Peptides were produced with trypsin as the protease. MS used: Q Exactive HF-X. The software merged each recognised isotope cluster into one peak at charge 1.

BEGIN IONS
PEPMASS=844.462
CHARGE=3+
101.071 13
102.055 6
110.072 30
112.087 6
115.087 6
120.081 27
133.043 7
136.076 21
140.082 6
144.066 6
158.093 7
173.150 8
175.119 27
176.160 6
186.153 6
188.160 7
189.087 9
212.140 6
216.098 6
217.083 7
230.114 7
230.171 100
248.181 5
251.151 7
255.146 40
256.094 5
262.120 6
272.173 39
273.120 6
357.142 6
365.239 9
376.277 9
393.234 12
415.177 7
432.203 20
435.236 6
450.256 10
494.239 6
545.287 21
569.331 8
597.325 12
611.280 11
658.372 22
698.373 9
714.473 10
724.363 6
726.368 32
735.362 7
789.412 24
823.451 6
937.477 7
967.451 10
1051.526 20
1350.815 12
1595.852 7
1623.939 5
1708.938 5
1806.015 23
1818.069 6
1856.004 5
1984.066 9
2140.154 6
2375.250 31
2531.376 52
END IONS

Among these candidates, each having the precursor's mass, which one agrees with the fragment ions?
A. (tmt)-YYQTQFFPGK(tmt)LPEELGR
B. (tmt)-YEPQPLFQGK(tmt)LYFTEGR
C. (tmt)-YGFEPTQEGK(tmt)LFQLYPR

(tmt)-YGFEPTQEGK(tmt)LFQLYPR, candidate C.

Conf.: very high
Fragment assignments: imm. Q at 101.071, imm. E at 102.055, imm. R-NH3 at 112.087, imm. F at 120.081, imm. Y at 136.076, y1-NH3 at 158.093, y1 at 175.119, tag ion at 230.171, y2-NH3 at 255.146, y2 at 272.173, a1 at 365.239, b1 at 393.234, y3 at 435.236, b2 at 450.256, a3 at 569.331, b3 at 597.325, a4 at 698.373, b4 at 726.368, y6 at 823.451, y9 at 1350.815, b10 at 1595.852, b11 at 1708.938, y13 at 1806.015, b12 at 1856.004, b13 at 1984.066, precursor at 2531.376